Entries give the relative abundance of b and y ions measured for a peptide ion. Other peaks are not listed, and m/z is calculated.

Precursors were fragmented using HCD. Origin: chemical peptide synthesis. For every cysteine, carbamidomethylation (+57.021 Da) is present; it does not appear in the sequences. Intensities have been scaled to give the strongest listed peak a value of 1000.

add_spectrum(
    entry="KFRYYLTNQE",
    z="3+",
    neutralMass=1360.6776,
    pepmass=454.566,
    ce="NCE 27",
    mz=[148.060,276.119,379.703,432.272,436.245,486.769,543.790,607.819,758.398,871.482,972.530,1086.573],
    int=[964,62,151,34,893,788,1000,320,52,151,58,51],
    label=["y1","y2","b5(2+)","b3","b6(2+)","b7(2+)","b8(2+)","b9(2+)","b5","b6","b7","b8"]
)

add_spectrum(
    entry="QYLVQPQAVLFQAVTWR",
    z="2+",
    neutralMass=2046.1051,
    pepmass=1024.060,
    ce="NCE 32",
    mz=[175.119,292.129,361.198,405.213,462.246,504.282,561.314,632.340,632.352,708.393,760.410,772.423,907.478,928.489,1020.562,1027.557,1119.631,1190.668,1318.727,1415.768,1415.779,1543.838,1642.906,1755.990],
    int=[43,364,42,614,122,192,48,160,160,91,82,15,149,8,190,8,103,100,46,1000,1000,177,56,7],
    label=["y1","b2","y2","b3","y3","b4","y4","b5","y5","y12(2+)","y6","y13(2+)","y7","b8","y8","b9","y9","y10","y11","b12","y12","y13","y14","y15"]
)

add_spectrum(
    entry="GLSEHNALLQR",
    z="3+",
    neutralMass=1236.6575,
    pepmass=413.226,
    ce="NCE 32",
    mz=[171.113,175.119,208.634,258.145,303.178,416.262,426.246,490.767,524.246,529.346,532.280,534.283,600.383,638.289,709.326,714.426,822.410,851.485],
    int=[232,346,22,113,293,801,937,38,13,418,8,384,565,33,87,1000,11,177],
    label=["b2","y1","y3(2+)","b3","y2","y3","y7(2+)","y8(2+)","b5","y4","b10(2+)","y9(2+)","y5","b6","b7","y6","b8","y7"]
)

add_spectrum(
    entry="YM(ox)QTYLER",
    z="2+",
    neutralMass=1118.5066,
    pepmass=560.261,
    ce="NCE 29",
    mz=[175.119,304.162,311.106,417.246,439.165,478.729,540.212,580.309,681.357,809.415,956.451],
    int=[169,107,242,122,30,146,23,172,343,1000,103],
    label=["y1","y2","b2","y3","b3","y7(2+)","b4","y4","y5","y6","y7"]
)

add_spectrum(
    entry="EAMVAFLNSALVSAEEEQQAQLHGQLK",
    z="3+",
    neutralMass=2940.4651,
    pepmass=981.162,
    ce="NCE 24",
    mz=[147.113,201.087,332.127,431.196,445.277,502.233,649.301,762.385,848.418,897.953,954.495,990.013,1033.529,1034.498,1090.551,1147.093,1147.582,1220.627,1256.146,1305.680],
    int=[106,325,526,204,65,264,144,143,183,173,116,143,270,163,635,697,756,825,1000,208],
    label=["y1","b2","b3","b4","y4","b5","b6","b7","y15(2+)","y16(2+)","y17(2+)","y18(2+)","y19(2+)","b10","y20(2+)","y21(2+)","b11","y22(2+)","y23(2+)","y24(2+)"]
)

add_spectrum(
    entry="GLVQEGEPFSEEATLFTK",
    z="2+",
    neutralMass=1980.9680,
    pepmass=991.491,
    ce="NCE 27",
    mz=[147.113,171.113,248.160,270.181,395.229,508.313,527.282,584.304,609.361,635.322,680.398,713.346,856.904,938.483,1025.515,1269.636,1455.700,1584.743],
    int=[67,97,75,152,172,102,91,62,80,67,61,179,93,76,120,1000,344,177],
    label=["y1","b2","y2","b3","y3","y4","b5","b6","y5","y11(2+)","y6","b7","y15(2+)","y8","y9","y11","y13","y14"]
)

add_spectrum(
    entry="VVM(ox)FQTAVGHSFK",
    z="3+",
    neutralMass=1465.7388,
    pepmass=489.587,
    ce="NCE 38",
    mz=[147.113,199.144,259.640,288.150,294.181,337.685,346.180,373.203,381.213,423.727,487.756,493.248,518.272,543.774,575.294,621.307,634.808,674.362,684.342,722.354,745.399,793.391,846.447,974.505,1086.540,1121.574],
    int=[533,585,75,97,220,75,500,15,665,22,24,110,325,58,1000,44,28,583,24,28,370,37,506,91,18,125],
    label=["y1","b2","y4(2+)","y5(2+)","y2","y6(2+)","b3","y7(2+)","y3","y8(2+)","y9(2+)","b4","y4","b10(2+)","y5","b5","y11(2+)","y6","y12(2+)","b6","y7","b7","y8","y9","b10","y10"]
)